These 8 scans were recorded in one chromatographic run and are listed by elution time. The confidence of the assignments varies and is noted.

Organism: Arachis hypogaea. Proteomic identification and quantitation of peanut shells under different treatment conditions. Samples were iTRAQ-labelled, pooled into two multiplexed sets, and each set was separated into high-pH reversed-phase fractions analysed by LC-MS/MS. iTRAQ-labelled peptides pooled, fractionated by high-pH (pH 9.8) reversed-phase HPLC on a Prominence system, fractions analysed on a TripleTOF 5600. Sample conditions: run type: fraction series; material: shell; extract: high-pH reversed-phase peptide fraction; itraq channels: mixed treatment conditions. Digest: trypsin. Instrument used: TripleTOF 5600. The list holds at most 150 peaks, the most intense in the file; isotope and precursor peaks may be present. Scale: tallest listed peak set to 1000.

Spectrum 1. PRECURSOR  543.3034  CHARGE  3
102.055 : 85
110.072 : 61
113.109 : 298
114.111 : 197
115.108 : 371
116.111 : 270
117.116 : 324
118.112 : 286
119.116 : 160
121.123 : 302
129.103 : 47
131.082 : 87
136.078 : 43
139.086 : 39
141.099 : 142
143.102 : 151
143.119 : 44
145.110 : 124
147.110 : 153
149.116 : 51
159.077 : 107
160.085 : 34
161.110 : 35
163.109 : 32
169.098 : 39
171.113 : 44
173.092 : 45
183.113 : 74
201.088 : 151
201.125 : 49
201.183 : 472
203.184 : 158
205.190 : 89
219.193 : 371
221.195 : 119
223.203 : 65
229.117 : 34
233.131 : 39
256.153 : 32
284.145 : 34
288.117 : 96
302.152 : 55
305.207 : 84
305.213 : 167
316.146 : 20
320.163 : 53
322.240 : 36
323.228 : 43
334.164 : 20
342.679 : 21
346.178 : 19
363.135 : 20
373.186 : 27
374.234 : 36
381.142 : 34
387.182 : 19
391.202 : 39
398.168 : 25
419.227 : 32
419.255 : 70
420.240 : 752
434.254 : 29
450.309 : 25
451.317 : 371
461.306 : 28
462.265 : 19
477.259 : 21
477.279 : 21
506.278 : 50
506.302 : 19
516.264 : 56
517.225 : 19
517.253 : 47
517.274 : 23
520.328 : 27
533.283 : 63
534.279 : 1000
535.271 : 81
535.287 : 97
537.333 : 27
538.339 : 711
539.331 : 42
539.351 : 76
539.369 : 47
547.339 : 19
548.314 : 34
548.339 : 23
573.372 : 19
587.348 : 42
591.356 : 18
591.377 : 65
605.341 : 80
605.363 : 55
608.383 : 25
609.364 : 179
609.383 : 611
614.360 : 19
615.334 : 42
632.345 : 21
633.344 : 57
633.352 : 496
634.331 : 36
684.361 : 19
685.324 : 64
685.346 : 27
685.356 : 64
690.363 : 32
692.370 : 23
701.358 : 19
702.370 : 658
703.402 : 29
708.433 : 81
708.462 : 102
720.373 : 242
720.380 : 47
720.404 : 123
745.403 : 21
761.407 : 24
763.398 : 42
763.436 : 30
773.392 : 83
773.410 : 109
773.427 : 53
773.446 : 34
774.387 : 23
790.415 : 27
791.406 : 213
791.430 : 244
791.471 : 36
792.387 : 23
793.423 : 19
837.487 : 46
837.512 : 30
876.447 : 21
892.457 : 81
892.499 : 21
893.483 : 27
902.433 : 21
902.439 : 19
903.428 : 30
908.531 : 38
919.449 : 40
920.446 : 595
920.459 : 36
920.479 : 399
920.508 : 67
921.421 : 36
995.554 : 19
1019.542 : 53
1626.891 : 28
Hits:
* (itraq8)-N(deam)NVSAEVASK(itraq8)	0.80
* (itraq8)-NN(deam)VSAEVASK(itraq8)	0.20
Localization is not certain.
Peak annotations for the first candidate:
* 102.055 = immonium E
* 113.109 = reporter
* 114.111 = reporter
* 115.108 = reporter
* 116.111 = reporter
* 117.116 = reporter
* 118.112 = reporter
* 119.116 = reporter
* 121.123 = reporter
* 131.082 = internal SA-CO
* 143.119 = internal VA-CO
* 159.077 = internal SA
* 171.113 = internal VA
* 173.092 = internal AE-CO
* 201.088 = internal AE
* 201.125 = internal EV-CO
* 229.117 = internal EV
* 288.117 = internal SAE
* 305.213 = cleaved tag
* 419.255 = y5^2
* 420.240 = b1
* 451.317 = y1
* 506.278 = a2
* 516.264 = b2-H2O
* 517.253 = b2-NH3
* 534.279 = b2
* 591.377 = y3-H2O
* 605.363 = a3
* 609.383 = y3
* 615.334 = b3-H2O
* 633.352 = b3
* 702.370 = b4-H2O
* 708.462 = y4
* 720.380 = b4
* 773.410 = b5-H2O
* 791.430 = b5
* 837.487 = y5
* 902.439 = b6-H2O
* 903.428 = b6-NH3
* 908.531 = y6
* 920.479 = b6
* 995.554 = y7
* 1019.542 = b7

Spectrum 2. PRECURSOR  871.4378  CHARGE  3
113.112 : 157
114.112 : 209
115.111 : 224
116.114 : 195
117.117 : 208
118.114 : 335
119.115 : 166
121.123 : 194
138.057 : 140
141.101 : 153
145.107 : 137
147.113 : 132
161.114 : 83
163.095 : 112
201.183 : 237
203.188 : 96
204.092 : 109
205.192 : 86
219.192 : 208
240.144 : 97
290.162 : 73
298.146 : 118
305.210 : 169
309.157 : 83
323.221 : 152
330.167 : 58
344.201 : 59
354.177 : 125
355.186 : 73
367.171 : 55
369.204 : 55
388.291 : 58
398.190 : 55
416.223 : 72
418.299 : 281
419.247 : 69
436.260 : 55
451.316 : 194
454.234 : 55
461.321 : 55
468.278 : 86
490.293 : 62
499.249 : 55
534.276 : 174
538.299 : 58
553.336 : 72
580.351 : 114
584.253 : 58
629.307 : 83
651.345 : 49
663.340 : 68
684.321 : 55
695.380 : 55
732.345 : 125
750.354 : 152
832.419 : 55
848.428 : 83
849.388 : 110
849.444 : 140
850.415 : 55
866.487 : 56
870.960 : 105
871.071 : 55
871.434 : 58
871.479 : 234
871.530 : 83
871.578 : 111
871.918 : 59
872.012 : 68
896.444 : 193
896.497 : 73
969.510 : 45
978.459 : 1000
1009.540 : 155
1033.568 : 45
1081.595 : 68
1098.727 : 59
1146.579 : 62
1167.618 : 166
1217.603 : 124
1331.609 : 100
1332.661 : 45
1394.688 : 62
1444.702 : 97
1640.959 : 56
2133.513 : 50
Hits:
* (itraq8)-NDESVEPAANLSALSNDEK(itraq8) at M+1	0.98
Peak annotations:
* 113.112 = reporter
* 114.112 = reporter
* 115.111 = reporter
* 116.114 = reporter
* 117.117 = reporter
* 118.114 = reporter
* 119.115 = reporter
* 305.210 = cleaved tag
* 354.177 = internal PAAN
* 419.247 = b1
* 451.316 = y1
* 534.276 = b2
* 580.351 = y2
* 695.380 = y3
* 732.345 = b4-H2O
* 750.354 = b4
* 896.444 = y5
* 978.459 = b6
* 1009.540 = y6
* 1146.579 = b8
* 1167.618 = y8
* 1217.603 = b9
* 1331.609 = b10
* 1444.702 = b11

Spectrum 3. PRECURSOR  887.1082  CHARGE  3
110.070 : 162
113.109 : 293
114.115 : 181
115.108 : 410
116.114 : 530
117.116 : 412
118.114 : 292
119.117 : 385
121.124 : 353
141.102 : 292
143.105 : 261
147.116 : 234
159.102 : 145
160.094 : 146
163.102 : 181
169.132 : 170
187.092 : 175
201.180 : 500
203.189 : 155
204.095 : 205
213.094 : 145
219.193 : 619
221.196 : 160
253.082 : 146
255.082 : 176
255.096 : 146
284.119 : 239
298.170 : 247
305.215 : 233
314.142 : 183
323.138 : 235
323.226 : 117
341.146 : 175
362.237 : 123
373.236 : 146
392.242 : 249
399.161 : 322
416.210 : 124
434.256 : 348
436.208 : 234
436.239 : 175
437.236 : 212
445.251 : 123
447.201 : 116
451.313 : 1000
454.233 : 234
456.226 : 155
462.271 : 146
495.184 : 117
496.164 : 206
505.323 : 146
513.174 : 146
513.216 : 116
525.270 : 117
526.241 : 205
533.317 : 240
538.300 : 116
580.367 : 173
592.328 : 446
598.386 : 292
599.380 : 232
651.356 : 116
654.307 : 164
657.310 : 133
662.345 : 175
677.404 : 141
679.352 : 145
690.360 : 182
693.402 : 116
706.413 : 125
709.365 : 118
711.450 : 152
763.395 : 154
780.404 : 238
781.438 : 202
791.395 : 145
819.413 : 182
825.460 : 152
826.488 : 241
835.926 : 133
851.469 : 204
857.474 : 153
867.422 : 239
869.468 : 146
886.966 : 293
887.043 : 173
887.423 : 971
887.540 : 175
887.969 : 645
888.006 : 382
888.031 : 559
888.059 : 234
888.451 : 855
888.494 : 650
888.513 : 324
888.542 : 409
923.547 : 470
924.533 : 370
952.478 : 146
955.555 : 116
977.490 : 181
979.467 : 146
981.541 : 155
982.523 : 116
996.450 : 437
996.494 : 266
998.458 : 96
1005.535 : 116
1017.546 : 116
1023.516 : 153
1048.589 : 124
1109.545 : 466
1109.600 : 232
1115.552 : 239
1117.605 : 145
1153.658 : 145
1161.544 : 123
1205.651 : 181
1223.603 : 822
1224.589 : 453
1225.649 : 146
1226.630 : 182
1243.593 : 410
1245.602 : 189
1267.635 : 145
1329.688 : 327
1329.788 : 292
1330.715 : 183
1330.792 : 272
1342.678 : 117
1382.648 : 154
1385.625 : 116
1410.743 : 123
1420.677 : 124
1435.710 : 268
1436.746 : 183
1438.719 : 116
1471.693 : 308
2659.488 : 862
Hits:
* (itraq8)-SAESTSEINPADDNPDIFK(itraq8) at M+1	0.90
* (itraq8)-SAESTSEIN(deam)PADDNPDIFK(itraq8)	0.05
The extra dalton could be deamidation or an isotope peak.
Peak annotations for the first candidate:
* 113.109 = reporter
* 114.115 = reporter
* 115.108 = reporter
* 116.114 = reporter
* 117.116 = reporter
* 118.114 = reporter
* 119.117 = reporter
* 392.242 = b1
* 451.313 = y1
* 462.271 = y5^2
* 592.328 = b3
* 598.386 = y2
* 651.356 = a4
* 679.352 = b4
* 709.365 = y10-H2O^2
* 780.404 = b5
* 826.488 = y4
* 867.422 = b6
* 923.547 = y5
* 996.494 = b7
* 1109.545 = b8
* 1223.603 = b9
* 1267.635 = y8
* 1435.710 = y10

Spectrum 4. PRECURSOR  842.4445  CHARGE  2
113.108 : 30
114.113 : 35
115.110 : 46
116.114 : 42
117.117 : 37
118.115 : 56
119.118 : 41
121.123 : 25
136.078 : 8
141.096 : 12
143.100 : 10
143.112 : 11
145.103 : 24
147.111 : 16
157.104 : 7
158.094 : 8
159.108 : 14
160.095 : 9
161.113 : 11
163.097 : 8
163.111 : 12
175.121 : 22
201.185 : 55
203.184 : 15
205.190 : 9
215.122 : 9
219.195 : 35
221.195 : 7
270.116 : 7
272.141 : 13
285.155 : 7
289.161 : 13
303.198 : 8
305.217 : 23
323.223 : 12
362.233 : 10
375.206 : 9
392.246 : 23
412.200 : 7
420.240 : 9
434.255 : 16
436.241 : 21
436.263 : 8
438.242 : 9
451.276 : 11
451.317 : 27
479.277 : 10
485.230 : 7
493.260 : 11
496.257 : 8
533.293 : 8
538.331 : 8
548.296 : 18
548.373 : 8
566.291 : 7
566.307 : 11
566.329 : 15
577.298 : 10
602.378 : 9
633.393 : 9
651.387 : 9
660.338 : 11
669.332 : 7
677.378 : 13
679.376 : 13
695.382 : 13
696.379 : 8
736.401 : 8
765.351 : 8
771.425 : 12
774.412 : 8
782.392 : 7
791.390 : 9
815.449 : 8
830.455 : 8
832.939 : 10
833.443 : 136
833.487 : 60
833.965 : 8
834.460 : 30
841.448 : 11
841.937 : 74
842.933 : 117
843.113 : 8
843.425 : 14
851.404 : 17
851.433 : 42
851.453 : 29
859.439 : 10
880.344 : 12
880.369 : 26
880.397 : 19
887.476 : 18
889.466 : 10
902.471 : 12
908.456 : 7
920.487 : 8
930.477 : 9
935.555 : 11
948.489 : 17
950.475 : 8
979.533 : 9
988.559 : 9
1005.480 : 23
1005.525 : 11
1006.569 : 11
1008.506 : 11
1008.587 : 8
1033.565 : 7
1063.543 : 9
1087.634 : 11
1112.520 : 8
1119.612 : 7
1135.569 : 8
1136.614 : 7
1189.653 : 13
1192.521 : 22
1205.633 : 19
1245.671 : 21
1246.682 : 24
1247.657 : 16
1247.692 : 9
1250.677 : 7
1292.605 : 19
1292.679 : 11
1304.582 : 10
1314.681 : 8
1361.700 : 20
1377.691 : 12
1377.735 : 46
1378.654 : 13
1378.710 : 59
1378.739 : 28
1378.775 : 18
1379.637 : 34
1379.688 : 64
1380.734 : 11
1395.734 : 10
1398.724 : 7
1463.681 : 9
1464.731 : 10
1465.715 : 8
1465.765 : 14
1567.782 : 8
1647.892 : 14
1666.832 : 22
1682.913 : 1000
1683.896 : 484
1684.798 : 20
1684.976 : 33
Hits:
* (itraq8)-SSSIGN(deam)GVQFLNR	0.85
Peak annotations:
* 113.108 = reporter
* 114.113 = reporter
* 115.110 = reporter
* 116.114 = reporter
* 117.117 = reporter
* 118.115 = reporter
* 119.118 = reporter
* 158.094 = y1-NH3
* 175.121 = y1
* 272.141 = y2-NH3
* 289.161 = y2
* 392.246 = b1
* 451.276 = a2
* 479.277 = b2
* 548.296 = b3-H2O
* 566.307 = b3
* 660.338 = y5-NH3
* 677.378 = y5
* 833.443 = precursor-H2O^2
* 851.433 = b6
* 908.456 = b7
* 948.489 = y8
* 1005.525 = y9
* 1205.633 = y11
* 1292.679 = y12
* 1377.735 = b11-H2O
* 1378.710 = b11-NH3
* 1378.739 = b11-H2O iso1
* 1395.734 = b11
* 1683.896 = precursor

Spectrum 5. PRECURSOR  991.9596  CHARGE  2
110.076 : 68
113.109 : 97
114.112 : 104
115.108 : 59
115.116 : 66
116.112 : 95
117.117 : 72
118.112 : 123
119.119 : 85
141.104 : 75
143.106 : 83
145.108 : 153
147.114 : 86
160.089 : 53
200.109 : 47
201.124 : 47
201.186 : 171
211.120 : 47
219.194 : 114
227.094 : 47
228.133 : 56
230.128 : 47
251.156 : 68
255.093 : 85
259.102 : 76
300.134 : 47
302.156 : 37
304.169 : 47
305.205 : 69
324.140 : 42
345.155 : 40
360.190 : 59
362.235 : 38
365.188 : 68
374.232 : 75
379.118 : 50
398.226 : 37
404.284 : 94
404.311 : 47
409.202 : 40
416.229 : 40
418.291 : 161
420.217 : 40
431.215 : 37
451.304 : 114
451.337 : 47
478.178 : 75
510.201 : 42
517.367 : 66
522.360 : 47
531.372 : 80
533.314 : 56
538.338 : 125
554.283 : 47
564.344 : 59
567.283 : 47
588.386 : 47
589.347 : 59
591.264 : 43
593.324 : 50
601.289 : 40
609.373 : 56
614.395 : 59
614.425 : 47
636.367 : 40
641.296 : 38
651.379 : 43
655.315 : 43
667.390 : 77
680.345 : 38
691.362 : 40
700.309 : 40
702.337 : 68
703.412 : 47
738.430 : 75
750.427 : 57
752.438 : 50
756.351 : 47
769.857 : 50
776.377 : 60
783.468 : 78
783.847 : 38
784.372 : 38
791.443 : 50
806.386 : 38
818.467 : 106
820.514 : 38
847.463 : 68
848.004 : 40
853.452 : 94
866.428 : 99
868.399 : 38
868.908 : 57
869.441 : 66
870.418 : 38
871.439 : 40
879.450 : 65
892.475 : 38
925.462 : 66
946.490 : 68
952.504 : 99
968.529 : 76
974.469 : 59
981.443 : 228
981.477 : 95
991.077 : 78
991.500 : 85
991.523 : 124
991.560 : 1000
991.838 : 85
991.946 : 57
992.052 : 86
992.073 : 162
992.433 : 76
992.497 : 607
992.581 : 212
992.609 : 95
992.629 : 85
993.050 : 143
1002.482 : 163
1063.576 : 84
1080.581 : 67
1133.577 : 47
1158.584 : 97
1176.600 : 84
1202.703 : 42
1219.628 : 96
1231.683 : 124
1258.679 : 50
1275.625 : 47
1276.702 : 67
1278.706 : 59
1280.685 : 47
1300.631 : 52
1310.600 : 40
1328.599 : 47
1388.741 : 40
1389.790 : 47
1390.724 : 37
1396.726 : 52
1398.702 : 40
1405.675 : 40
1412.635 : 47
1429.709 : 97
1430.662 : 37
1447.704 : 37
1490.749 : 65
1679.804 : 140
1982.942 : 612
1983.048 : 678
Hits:
* (itraq8)-SSNSWDPSYTHIGID	0.75
Peak annotations:
* 113.109 = reporter
* 114.112 = reporter
* 115.108 = reporter
* 115.116 = reporter
* 116.112 = reporter
* 117.117 = reporter
* 118.112 = reporter
* 119.119 = reporter
* 554.283 = y5
* 593.324 = b3
* 680.345 = b4
* 783.847 = b11^2
* 866.428 = b5
* 868.908 = b13^2
* 925.462 = b14^2
* 981.443 = b6
* 1002.482 = y9
* 1310.600 = b9-H2O
* 1328.599 = b9
* 1412.635 = b10-NH3
* 1679.804 = b12
* 1982.942 = precursor

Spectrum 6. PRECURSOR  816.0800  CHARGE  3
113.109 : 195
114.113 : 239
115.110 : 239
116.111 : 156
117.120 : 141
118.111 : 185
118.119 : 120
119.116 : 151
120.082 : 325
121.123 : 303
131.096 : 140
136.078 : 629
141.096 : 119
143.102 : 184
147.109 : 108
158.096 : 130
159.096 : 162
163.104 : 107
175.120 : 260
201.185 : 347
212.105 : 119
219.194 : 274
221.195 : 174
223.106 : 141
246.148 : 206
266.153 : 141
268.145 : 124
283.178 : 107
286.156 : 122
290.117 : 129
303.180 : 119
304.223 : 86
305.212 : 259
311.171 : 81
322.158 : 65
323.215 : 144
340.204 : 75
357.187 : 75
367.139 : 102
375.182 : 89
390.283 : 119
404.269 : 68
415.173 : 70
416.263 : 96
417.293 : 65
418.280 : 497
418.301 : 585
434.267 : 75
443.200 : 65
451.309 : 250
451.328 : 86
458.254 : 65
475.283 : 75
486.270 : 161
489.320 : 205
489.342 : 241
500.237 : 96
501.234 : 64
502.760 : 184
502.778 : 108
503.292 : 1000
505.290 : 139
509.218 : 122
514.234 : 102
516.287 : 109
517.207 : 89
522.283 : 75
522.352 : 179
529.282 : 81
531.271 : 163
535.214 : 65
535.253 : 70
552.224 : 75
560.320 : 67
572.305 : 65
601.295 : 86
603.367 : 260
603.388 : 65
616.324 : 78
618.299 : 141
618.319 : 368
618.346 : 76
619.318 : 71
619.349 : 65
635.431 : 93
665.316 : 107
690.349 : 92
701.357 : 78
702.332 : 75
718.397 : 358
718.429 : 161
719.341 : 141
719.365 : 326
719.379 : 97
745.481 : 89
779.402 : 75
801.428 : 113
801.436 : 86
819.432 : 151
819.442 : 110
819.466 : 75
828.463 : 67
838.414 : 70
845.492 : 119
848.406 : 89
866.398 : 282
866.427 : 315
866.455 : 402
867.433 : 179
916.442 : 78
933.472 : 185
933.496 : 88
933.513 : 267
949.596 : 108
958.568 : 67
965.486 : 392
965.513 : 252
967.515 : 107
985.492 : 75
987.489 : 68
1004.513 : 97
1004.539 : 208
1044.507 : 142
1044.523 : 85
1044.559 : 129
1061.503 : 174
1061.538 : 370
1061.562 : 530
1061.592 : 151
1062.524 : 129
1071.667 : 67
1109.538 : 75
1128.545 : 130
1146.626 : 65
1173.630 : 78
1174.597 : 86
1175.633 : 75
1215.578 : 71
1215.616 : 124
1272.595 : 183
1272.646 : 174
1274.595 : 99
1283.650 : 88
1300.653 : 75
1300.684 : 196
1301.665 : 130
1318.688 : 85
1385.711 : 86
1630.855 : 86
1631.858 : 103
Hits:
* (itraq8)-IANDTNAGLGSYVFTN(deam)SIQR	0.99
Peak annotations:
* 113.109 = reporter
* 114.113 = reporter
* 115.110 = reporter
* 116.111 = reporter
* 117.120 = reporter
* 118.111 = reporter
* 118.119 = reporter
* 119.116 = reporter
* 121.123 = reporter
* 136.078 = immonium Y
* 158.096 = y1-NH3
* 175.120 = y1
* 286.156 = y2-NH3
* 303.180 = y2
* 305.212 = cleaved tag
* 416.263 = y3
* 418.301 = b1
* 486.270 = y4-NH3
* 489.342 = b2
* 503.292 = y4
* 601.295 = y5-NH3
* 603.367 = b3
* 618.319 = y5
* 619.318 = y5 iso1
* 701.357 = y6-H2O
* 702.332 = y6-NH3
* 718.397 = b4
* 719.365 = y6
* 801.436 = b5-H2O
* 819.442 = b5
* 866.427 = y7
* 867.433 = y7 iso1
* 933.496 = b6
* 965.513 = y8
* 987.489 = b7-NH3
* 1004.539 = b7
* 1044.523 = b8-NH3
* 1061.562 = b8
* 1215.616 = y10
* 1272.646 = y11
* 1300.684 = b11-H2O
* 1301.665 = b11-NH3
* 1318.688 = b11
* 1385.711 = y12

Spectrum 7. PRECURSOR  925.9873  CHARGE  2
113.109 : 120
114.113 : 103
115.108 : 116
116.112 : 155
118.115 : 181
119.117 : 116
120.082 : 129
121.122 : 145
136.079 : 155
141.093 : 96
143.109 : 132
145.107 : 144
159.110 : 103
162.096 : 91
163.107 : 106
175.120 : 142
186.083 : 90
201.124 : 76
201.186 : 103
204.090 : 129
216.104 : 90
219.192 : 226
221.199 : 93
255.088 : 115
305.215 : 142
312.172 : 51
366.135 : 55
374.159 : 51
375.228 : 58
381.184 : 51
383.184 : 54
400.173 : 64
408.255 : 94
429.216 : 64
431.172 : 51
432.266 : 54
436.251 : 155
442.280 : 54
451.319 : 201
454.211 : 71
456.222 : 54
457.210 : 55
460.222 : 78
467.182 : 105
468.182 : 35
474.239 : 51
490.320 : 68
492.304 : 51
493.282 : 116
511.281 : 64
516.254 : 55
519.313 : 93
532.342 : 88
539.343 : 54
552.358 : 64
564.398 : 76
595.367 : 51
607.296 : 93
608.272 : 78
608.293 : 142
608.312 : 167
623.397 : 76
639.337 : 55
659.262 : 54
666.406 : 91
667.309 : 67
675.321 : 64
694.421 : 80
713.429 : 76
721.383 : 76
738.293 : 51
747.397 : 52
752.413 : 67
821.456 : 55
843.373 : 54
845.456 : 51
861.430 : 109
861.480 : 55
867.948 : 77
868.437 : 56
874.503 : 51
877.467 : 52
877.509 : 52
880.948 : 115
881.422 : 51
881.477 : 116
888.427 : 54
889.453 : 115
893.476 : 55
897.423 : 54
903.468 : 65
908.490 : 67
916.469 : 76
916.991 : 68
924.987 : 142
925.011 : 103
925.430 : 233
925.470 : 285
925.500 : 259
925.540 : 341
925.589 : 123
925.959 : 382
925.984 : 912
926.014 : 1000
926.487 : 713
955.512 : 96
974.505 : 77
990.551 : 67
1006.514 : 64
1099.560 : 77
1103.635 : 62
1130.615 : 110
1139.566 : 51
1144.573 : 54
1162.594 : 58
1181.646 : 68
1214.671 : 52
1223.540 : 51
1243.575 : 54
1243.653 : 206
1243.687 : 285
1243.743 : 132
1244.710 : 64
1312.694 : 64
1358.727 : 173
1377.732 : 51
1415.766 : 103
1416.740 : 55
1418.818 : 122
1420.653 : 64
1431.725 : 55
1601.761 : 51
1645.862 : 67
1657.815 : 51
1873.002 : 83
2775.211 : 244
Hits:
* (itraq8)-MGN(deam)IGVLTGTQGEIR	0.99
Peak annotations:
* 113.109 = reporter
* 114.113 = reporter
* 115.108 = reporter
* 116.112 = reporter
* 118.115 = reporter
* 119.117 = reporter
* 121.122 = reporter
* 175.120 = y1
* 408.255 = a1
* 436.251 = b1
* 493.282 = b2
* 608.293 = b3
* 721.383 = b4
* 861.430 = y8
* 877.467 = b6
* 916.991 = precursor-H2O^2
* 974.505 = y9
* 990.551 = b7
* 1130.615 = y11
* 1243.687 = y12
* 1358.727 = y13
* 1377.732 = b11
* 1415.766 = y14
* 1416.740 = b12-H2O

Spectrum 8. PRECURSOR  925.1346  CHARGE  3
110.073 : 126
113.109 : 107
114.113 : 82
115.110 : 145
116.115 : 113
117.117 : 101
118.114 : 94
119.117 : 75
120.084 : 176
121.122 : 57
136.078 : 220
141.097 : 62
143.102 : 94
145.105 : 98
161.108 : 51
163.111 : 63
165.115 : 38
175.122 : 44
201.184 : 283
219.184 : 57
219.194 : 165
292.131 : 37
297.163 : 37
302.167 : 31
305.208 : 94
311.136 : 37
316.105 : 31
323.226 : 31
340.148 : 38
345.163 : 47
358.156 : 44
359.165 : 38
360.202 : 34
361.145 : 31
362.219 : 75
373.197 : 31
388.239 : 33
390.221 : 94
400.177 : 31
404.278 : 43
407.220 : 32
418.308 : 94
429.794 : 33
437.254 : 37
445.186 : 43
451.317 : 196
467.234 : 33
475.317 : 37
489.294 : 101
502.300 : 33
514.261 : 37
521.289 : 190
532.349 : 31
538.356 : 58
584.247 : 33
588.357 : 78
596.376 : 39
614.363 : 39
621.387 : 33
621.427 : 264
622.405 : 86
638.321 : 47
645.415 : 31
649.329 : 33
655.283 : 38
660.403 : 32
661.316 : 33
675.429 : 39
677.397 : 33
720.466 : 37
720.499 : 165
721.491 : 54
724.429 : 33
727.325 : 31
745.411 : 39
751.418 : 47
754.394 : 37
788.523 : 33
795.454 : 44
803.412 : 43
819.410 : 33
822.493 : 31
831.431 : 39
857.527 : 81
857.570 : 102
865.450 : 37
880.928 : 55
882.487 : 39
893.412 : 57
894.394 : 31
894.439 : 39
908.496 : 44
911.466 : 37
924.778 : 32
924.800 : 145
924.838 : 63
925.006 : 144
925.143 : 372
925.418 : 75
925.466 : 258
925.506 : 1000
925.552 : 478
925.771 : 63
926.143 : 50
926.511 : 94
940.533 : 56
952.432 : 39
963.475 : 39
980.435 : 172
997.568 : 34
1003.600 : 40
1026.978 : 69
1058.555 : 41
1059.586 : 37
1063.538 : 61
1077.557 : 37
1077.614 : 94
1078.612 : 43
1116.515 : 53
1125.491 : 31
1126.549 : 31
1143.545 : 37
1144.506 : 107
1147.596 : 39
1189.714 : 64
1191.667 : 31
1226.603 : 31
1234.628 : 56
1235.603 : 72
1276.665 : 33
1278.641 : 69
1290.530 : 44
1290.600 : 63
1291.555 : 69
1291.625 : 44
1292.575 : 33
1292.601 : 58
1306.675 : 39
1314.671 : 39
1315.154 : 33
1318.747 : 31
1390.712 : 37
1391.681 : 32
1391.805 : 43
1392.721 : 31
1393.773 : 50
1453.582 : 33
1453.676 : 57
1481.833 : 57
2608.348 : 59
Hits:
* (itraq8)-TDQEDSYFYQLGYHVGLK(itraq8) at M+2	0.70
Peak annotations:
* 110.073 = immonium H
* 113.109 = reporter
* 114.113 = reporter
* 115.110 = reporter
* 116.115 = reporter
* 117.117 = reporter
* 118.114 = reporter
* 119.117 = reporter
* 121.122 = reporter
* 136.078 = immonium Y
* 451.317 = y1
* 502.300 = y6-NH3^2
* 521.289 = b2
* 621.427 = y3
* 720.499 = y4
* 893.412 = b5
* 980.435 = b6
* 1003.600 = y6-NH3
* 1077.614 = y7
* 1078.612 = y7 iso1
* 1125.491 = b7-H2O
* 1290.600 = b8
* 1481.833 = y10